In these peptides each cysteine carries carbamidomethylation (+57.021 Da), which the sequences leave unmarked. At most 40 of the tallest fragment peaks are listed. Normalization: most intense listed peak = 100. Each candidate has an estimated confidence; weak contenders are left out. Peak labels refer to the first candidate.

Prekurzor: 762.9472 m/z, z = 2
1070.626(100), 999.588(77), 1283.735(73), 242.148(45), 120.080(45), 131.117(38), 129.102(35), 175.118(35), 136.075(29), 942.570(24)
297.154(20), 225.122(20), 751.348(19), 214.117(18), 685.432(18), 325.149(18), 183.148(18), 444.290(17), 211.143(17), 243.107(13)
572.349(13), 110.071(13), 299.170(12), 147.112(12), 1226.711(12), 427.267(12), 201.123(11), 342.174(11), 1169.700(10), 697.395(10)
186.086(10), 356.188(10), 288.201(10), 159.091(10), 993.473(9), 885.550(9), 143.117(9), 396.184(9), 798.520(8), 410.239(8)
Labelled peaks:
- y1, 175.12
- int. QG, 186.09
- int. SI, 201.12
- int. GGV, 214.12
- b2-NH3, 225.12
- b2, 242.15
- int. QGG, 243.11
- y2, 288.20
- b3, 299.17
- int. QGGV, 342.17
- b4, 356.19
- y4-NH3, 427.27
- y4, 444.29
- y5, 572.35
- y6, 685.43
- y15-H2O^2, 697.40
- y7, 798.52
- y8, 885.55
- y9, 942.57
- y10, 999.59
- y11, 1070.63
- y12, 1169.70
- y13, 1226.71
- y14, 1283.74
Proposed sequence: LQGGVAGGSILQGVLR
Confidence: very high, 99%
Modified residues: none
Chemical formula: C66H117N21O20
Monoisotopic mass: 1523.8784 Da
Intensity explained: 65%
Bonds covered: 13 of 15
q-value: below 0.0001
Source protein: protein-synthesizing GTPase (PHATRDRAFT_42307, B7GB16)
Taxon: Phaeodactylum tricornutum
Order not shown by the fragments: L1-Q2, G13-V14

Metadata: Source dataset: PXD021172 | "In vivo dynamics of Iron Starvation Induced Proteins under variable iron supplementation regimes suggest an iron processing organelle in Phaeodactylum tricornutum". This sample is of Phaeodactylum tricornutum origin. Conditions of this sample: material: cells. Peptides were generated by digestion with trypsin. The mass spectrometer was Q Exactive Plus.